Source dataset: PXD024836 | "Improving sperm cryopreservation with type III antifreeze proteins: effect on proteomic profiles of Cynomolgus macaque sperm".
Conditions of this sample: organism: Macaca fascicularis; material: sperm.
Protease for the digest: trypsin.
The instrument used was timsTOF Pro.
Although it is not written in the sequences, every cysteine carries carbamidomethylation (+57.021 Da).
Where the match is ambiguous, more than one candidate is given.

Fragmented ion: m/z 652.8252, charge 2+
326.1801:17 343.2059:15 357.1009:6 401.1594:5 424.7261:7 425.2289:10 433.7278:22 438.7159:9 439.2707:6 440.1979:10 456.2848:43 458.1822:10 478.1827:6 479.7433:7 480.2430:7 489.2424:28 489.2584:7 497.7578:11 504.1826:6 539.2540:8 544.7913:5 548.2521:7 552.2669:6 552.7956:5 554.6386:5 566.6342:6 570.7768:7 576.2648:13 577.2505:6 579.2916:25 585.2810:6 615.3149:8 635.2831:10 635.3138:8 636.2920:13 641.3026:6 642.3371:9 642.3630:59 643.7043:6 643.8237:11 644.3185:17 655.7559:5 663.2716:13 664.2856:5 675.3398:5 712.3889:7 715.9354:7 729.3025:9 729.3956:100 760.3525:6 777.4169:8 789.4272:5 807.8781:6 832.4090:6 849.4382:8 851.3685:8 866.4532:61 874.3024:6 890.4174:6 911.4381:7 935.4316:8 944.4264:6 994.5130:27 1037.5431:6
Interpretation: FYQHSWLPAR, probability 0.99
Modifications: none; Formula: C63H85N17O14; Explained intensity: 61%; Bond coverage: 7 of 9; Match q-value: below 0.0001; Observed mass: 1303.636 Da; Cleavage: one end was not made by the enzyme; Stretches of unproven order: P8-R10
Explained peaks:
326.1801 17 y3-NH3+
343.2059 15 y3+
357.1009 6 unknown
401.1594 5 unknown
424.7261 7 y7-H2O++
425.2289 10 unknown
433.7278 22 y7++
438.7159 9 unknown
439.2707 6 unknown
440.1979 10 unknown
456.2848 43 y4+
458.1822 10 unknown
478.1827 6 unknown
479.7433 7 unknown
480.2430 7 unknown
489.2424 28 y8-NH3++
489.2584 7 unknown
497.7578 11 y8++
504.1826 6 unknown
539.2540 8 unknown
544.7913 5 unknown
548.2521 7 unknown
552.2669 6 unknown
552.7956 5 unknown
554.6386 5 unknown
566.6342 6 unknown
570.7768 7 y9-NH3++
576.2648 13 unknown
577.2505 6 unknown
579.2916 25 y9++
585.2810 6 unknown
615.3149 8 unknown
635.2831 10 a5+
635.3138 8 unknown
636.2920 13 unknown
641.3026 6 unknown
642.3371 9 unknown
642.3630 59 y5+
643.7043 6 unknown
643.8237 11 p-H2O++
644.3185 17 p-NH3++
655.7559 5 unknown
663.2716 13 b5+
664.2856 5 unknown
675.3398 5 unknown
712.3889 7 unknown
715.9354 7 unknown
729.3025 9 unknown
729.3956 100 y6+
760.3525 6 unknown
777.4169 8 unknown
789.4272 5 unknown
807.8781 6 unknown
832.4090 6 unknown
849.4382 8 y7-NH3+
851.3685 8 unknown
866.4532 61 y7+
874.3024 6 unknown
890.4174 6 unknown
911.4381 7 unknown
935.4316 8 unknown
944.4264 6 b7-H2O+
994.5130 27 y8+
1037.5431 6 unknown